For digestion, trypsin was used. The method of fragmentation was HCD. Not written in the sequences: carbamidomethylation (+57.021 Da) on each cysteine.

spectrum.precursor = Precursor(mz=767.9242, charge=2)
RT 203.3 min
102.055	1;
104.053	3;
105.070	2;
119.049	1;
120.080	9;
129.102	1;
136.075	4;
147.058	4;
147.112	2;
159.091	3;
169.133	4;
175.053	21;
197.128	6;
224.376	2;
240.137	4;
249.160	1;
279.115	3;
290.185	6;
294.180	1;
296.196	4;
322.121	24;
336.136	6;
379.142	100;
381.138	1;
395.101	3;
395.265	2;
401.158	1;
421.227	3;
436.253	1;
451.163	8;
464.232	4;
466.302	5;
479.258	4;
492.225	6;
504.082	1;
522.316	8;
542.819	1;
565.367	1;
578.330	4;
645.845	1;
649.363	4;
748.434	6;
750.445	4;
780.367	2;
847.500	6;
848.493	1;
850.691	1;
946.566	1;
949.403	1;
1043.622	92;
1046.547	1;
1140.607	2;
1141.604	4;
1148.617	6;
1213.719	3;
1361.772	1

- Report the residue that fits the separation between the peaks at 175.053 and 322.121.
  Taking the difference yields 147.068, in agreement with phenylalanine (F), residue mass 147.068.

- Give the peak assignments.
  379.142 -> b(3) | 1043.622 -> y(10) | 322.121 -> b(2) | 175.053 -> b(1) | 120.080 -> imm F | 522.316 -> y(10)++ | 492.225 -> b(4) | 748.434 -> y(7) | 847.500 -> y(8) | 197.128 -> internal PV | 466.302 -> internal PVVVA | 649.363 -> y(6) | 464.232 -> a(4) | 578.330 -> y(5) | 479.258 -> y(4) | 296.196 -> internal PVV | 147.058 -> a(1) | 169.133 -> internal PV-CO | 104.053 -> imm M | 1213.719 -> y(12) | 147.112 -> y(1) | 395.265 -> internal PVVV | 565.367 -> internal PVVVAV | 129.102 -> y(1)-H2O | 946.566 -> y(9) | 294.180 -> y(2)

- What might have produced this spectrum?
  - (+43.01)-MFGIPVVVAVNAFK	confident

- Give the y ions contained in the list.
  y1, y2, y4, y5, y6, y7, y8, y9, y10 and y12.

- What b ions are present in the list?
  b1, b2, b3 and b4.